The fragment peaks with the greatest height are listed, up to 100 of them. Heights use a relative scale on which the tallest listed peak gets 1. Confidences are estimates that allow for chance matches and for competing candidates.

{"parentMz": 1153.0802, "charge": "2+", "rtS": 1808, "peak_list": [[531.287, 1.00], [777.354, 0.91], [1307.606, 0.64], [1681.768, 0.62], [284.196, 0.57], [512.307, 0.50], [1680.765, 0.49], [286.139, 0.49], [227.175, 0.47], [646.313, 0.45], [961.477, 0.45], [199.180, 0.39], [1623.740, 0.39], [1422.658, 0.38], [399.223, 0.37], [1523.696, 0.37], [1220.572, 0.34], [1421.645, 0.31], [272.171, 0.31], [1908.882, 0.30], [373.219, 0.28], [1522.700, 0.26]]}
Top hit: IIGIDLGTTNSC(cam)VAIMDGTTPR [very strong, 99%]
Mods: carbamidomethylation on C12
Precursor error: +0.2 ppm
Bonds covered: 16 of 21
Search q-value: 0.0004
Taxon: Escherichia coli
Observed mass: 2304.146 Da
Residues whose order the peaks leave open: C12-V13, A14-I15, G18-T19, P21-R22
Peak identities:
m/z 199.180: a2
m/z 227.175: b2
m/z 272.171: y2
m/z 284.196: b3
m/z 286.139: int(GID)
m/z 373.219: y3
m/z 399.223: int(IGID)
m/z 512.307: b5
m/z 531.287: y5
m/z 646.313: y6
m/z 777.354: y7
m/z 961.477: y9
m/z 1220.572: y11
m/z 1307.606: y12
m/z 1421.645: y13
m/z 1422.658: y13 isotope
m/z 1522.700: y14
m/z 1523.696: y14 isotope
m/z 1623.740: y15
m/z 1680.765: y16
m/z 1681.768: y16 isotope
m/z 1908.882: y18

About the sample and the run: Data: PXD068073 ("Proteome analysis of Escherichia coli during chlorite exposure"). The sample comes from Escherichia coli. The protein sample was treated with trypsin for digestion. The instrument was Orbitrap Astral.